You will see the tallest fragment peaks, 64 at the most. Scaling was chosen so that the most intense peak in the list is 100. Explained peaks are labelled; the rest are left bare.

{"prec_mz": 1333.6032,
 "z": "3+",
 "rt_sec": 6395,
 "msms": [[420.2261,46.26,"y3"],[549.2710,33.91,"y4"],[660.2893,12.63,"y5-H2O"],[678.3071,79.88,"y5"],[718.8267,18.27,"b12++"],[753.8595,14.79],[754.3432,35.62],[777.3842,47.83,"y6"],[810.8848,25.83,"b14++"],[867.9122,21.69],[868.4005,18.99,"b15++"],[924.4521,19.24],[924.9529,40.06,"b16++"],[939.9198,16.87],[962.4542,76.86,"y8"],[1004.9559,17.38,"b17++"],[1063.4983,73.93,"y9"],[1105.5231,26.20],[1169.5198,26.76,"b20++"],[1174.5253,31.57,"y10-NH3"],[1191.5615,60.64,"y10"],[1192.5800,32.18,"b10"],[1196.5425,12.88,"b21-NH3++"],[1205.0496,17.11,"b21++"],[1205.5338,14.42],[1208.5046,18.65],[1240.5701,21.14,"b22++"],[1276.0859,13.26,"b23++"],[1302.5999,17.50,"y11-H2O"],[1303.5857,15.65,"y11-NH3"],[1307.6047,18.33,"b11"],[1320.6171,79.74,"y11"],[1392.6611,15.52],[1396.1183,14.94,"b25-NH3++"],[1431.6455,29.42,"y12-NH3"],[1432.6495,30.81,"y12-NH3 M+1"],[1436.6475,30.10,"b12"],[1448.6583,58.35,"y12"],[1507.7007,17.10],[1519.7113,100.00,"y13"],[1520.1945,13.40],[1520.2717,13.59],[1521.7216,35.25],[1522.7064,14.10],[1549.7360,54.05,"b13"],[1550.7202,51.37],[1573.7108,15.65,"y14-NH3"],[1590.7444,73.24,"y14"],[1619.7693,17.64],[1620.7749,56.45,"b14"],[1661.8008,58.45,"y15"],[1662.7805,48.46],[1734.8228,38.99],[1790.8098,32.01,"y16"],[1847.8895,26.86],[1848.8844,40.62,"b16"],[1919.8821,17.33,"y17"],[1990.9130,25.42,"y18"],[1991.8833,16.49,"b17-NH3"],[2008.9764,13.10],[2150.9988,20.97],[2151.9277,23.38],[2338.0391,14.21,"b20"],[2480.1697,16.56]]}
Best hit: LDPQLQLHC(+57.02)SDEIAN(+0.98)LC(+57.02)AEEAAAQEQTGQVEEC(+57.02)LK
Reliability: doubtful

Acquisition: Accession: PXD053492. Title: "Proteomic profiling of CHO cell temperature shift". Sample: Cricetulus griseus. Sample details: strain: CHO-K1 (monoclonal antibody producing); material: cells; medium: SFM-II; treatment: temperature shift to 31 °C. The protease here was trypsin. Instrument: Orbitrap Eclipse; fragmentation: HCD.